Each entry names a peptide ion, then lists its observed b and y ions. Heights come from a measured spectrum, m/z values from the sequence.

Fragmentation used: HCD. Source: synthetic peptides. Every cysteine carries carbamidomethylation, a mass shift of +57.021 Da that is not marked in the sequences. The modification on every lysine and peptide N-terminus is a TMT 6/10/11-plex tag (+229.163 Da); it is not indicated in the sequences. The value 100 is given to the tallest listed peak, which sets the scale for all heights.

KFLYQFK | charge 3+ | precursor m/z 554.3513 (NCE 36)
* 262.176 -> 2 = y2(2+)
* 294.218 -> 27 = b1(2+)
* 367.752 -> 65 = b2(2+)
* 376.276 -> 48 = y1
* 424.294 -> 100 = b3(2+)
* 505.826 -> 51 = b4(2+)
* 523.344 -> 69 = y2
* 569.855 -> 51 = b5(2+)
* 587.428 -> 11 = b1
* 643.389 -> 12 = b6(2+)
* 651.403 -> 47 = y3
* 734.497 -> 9 = b2
* 814.466 -> 60 = y4
* 847.581 -> 14 = b3
* 927.550 -> 16 = y5
* 1010.644 -> 15 = b4
* 1074.619 -> 18 = y6
* 1138.703 -> 11 = b5
* 1285.771 -> 4 = b6

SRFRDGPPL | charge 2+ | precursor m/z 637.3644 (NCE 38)
* 229.155 -> 19 = y2
* 317.202 -> 6 = b1
* 326.207 -> 39 = y3
* 383.229 -> 13 = y4
* 388.740 -> 36 = b4(2+)
* 446.254 -> 100 = b5(2+)
* 473.303 -> 12 = b2
* 474.764 -> 25 = b6(2+)
* 523.291 -> 13 = b7(2+)
* 571.817 -> 22 = b8(2+)
* 654.357 -> 6 = y6
* 801.425 -> 15 = y7
* 891.500 -> 7 = b5
* 948.521 -> 4 = b6

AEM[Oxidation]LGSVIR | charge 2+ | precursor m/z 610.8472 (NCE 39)
* 175.119 -> 100 = y1
* 288.203 -> 9 = y2
* 301.207 -> 27 = b1
* 387.271 -> 6 = y3
* 430.250 -> 31 = b2
* 474.303 -> 4 = y4
* 531.325 -> 15 = y5
* 577.285 -> 11 = b3
* 644.409 -> 13 = y6
* 690.369 -> 4 = b4
* 747.391 -> 5 = b5
* 791.444 -> 2 = y7
* 834.423 -> 11 = b6
* 933.491 -> 8 = b7
* 1046.575 -> 4 = b8

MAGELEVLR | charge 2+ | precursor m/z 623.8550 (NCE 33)
* 175.119 -> 97 = y1
* 288.203 -> 10 = y2
* 361.211 -> 45 = b1
* 387.271 -> 48 = y3
* 432.248 -> 18 = b2
* 489.269 -> 8 = b3
* 516.314 -> 5 = y4
* 618.312 -> 67 = b4
* 629.398 -> 36 = y5
* 731.396 -> 33 = b5
* 758.441 -> 2 = y6
* 815.462 -> 21 = y7
* 860.439 -> 100 = b6
* 886.499 -> 48 = y8
* 959.507 -> 49 = b7
* 1072.591 -> 19 = b8

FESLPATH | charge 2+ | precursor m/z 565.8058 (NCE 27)
* 156.077 -> 100 = y1
* 257.124 -> 33 = y2
* 328.162 -> 4 = y3
* 425.214 -> 35 = y4
* 506.281 -> 5 = b2
* 593.313 -> 11 = b3
* 706.397 -> 66 = b4
* 803.450 -> 4 = b5
* 874.487 -> 39 = b6
* 975.535 -> 61 = b7

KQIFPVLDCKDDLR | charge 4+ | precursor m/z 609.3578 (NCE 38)
* 175.119 -> 17 = y1
* 288.203 -> 100 = y2
* 294.218 -> 7 = b1(2+)
* 358.247 -> 23 = b2(2+)
* 403.230 -> 9 = y3
* 414.789 -> 33 = b3(2+)
* 488.323 -> 38 = b4(2+)
* 518.276 -> 15 = y6(2+)
* 536.850 -> 5 = b5(2+)
* 575.790 -> 1 = y7(2+)
* 586.384 -> 14 = b6(2+)
* 632.332 -> 2 = y8(2+)
* 642.926 -> 3 = b7(2+)
* 678.067 -> 6 = b11(3+)
* 681.866 -> 1 = y9(2+)
* 700.439 -> 9 = b8(2+)
* 715.487 -> 3 = b2
* 716.409 -> 33 = b12(3+)
* 730.392 -> 11 = y10(2+)
* 754.104 -> 3 = b13(3+)
* 803.927 -> 4 = y11(2+)
* 828.571 -> 3 = b3
* 860.469 -> 1 = y12(2+)
* 975.639 -> 3 = b4

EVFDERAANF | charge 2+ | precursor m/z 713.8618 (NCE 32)
* 166.086 -> 2 = y1
* 280.129 -> 3 = y2
* 359.213 -> 21 = b1
* 458.281 -> 12 = b2
* 503.264 -> 9 = b6(2+)
* 538.782 -> 1 = b7(2+)
* 574.301 -> 3 = b8(2+)
* 578.305 -> 10 = y5
* 605.350 -> 9 = b3
* 631.322 -> 11 = b9(2+)
* 707.347 -> 95 = y6
* 720.377 -> 100 = b4
* 822.374 -> 5 = y7
* 849.419 -> 10 = b5
* 969.442 -> 8 = y8
* 1068.511 -> 14 = y9